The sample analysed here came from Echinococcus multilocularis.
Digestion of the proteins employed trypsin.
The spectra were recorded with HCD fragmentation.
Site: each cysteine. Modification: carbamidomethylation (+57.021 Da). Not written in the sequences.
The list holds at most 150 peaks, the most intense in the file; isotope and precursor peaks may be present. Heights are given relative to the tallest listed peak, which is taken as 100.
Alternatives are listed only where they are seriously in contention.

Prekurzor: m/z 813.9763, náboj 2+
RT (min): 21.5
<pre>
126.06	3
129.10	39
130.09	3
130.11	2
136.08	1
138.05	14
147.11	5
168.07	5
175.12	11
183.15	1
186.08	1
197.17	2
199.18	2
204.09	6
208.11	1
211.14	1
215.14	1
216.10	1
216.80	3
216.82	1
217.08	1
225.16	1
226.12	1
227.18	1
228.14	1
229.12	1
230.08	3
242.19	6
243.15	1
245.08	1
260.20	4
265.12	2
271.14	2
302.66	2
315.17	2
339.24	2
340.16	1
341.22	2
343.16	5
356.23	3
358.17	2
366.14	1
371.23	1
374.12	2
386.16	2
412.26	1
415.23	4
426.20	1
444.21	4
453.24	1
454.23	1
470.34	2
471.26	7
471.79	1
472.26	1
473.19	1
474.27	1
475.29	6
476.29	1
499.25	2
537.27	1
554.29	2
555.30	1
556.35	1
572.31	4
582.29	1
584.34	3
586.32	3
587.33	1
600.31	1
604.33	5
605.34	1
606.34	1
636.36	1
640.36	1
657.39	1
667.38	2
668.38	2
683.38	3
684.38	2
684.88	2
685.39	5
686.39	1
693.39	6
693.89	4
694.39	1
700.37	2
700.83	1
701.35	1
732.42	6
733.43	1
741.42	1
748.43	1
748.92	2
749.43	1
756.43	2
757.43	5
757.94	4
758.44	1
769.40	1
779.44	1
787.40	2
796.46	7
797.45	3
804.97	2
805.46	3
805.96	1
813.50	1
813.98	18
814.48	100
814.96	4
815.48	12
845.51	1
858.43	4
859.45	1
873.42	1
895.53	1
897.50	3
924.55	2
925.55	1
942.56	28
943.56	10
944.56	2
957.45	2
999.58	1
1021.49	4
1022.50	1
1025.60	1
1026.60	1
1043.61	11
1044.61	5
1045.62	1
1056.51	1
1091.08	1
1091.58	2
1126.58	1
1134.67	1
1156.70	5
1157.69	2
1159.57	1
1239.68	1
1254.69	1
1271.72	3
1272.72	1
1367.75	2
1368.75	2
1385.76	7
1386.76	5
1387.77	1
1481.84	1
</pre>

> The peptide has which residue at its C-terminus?
K, lysine.

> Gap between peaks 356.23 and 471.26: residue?
Here the gap is 115.03, a match for aspartate (D) with its residue mass of 115.03.

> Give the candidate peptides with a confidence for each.
* IKNDLTPIKESQLK (very strong, 99%)

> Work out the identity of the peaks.
y1-H2O+ = 129.10, y1-NH3+ = 130.09, y1-H2O+ iso1 = 130.11, y1+ = 147.11, internal PI-CO = 183.15, internal PI = 211.14, internal LT = 215.14, internal SQ = 216.10, internal ES = 217.08, b2-NH3+ = 225.16, internal DL = 229.12, internal ND = 230.08, b2+ = 242.19, internal KN = 243.15, y2+ = 260.20, internal PIK = 339.24, internal NDL = 343.16, b3+ = 356.23, internal KND = 358.17, y3-NH3+ = 371.23, internal NDLT = 444.21, b4-H2O+ = 453.24, b4-NH3+ = 454.23, b4+ = 471.26, y8++ = 471.79, b4+ iso1 = 472.26, y4+ = 475.29, y4+ iso1 = 476.29, a5+ = 556.35, b5+ = 584.34, y5-H2O+ = 586.32, y5-H2O+ iso1 = 587.33, y5+ = 604.33, y11++ = 636.36, b6-H2O+ = 667.38, b6-H2O+ iso1 = 668.38, internal PIKESQ = 683.38, internal PIKESQ iso1 = 684.38, b6+ = 685.39, b6+ iso1 = 686.39, y12++ = 693.39, y12++ iso1 = 693.89, y12++ iso2 = 694.39, y6+ = 732.42, y6+ iso1 = 733.43, y13-H2O++ = 748.43, y13-NH3++ = 748.92, y13++ = 757.43, y13++ iso1 = 757.94, y13++ iso2 = 758.44, prec-H2O++ = 804.97, prec-NH3++ = 805.46, prec++ = 813.98, y7+ = 845.51, b8+ = 895.53, y8-H2O+ = 924.55, y8+ = 942.56, y8+ iso1 = 943.56, y8+ iso2 = 944.56, y9-H2O+ = 1025.60, y9-H2O+ iso1 = 1026.60, y9+ = 1043.61, y9+ iso1 = 1044.61, y10+ = 1156.70, y11-NH3+ = 1254.69, y11+ = 1271.72, b12+ = 1367.75, y12-NH3+ = 1368.75, y12+ = 1385.76, y12+ iso1 = 1386.76, y12+ iso2 = 1387.77

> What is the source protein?
Retinol dehydrogenase 11 (EmuJ_000422100, A0A068Y493), residues 100 to 113.

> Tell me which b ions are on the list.
b2, b3, b4, b5, b6, b8 and b12.